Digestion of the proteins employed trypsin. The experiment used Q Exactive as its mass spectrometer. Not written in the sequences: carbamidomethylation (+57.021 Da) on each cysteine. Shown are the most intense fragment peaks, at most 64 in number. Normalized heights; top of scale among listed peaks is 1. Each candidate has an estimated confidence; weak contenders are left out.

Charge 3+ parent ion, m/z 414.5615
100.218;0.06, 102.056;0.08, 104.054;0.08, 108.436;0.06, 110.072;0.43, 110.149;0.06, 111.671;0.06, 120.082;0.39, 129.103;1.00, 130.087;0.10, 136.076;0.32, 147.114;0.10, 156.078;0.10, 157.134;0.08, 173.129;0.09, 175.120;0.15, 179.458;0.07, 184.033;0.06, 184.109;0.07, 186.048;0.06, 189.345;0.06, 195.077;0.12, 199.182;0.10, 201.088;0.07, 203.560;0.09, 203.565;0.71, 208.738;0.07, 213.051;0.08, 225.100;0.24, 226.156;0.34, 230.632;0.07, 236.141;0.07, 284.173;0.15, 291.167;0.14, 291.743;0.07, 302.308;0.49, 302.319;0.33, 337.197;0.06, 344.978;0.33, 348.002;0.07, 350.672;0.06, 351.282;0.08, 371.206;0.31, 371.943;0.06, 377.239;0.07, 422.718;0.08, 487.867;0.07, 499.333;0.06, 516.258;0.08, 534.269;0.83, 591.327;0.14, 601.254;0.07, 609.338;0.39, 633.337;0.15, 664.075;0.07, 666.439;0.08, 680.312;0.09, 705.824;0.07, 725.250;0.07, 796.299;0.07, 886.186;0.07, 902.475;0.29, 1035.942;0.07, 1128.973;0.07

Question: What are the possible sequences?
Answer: NPKPATVYSHK (confidence 99%)

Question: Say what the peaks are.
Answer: y1 = 147.11; y2 = 284.17; y3 = 371.21; y4 = 534.27; y5 = 633.34; y8 = 902.48; b6 = 609.34; y1-H2O = 129.10; y1-NH3 = 130.09; y4-H2O = 516.26; b2-NH3 = 195.08; b6-H2O = 591.33; a2 = 184.11; H immonium = 110.07; Y immonium = 136.08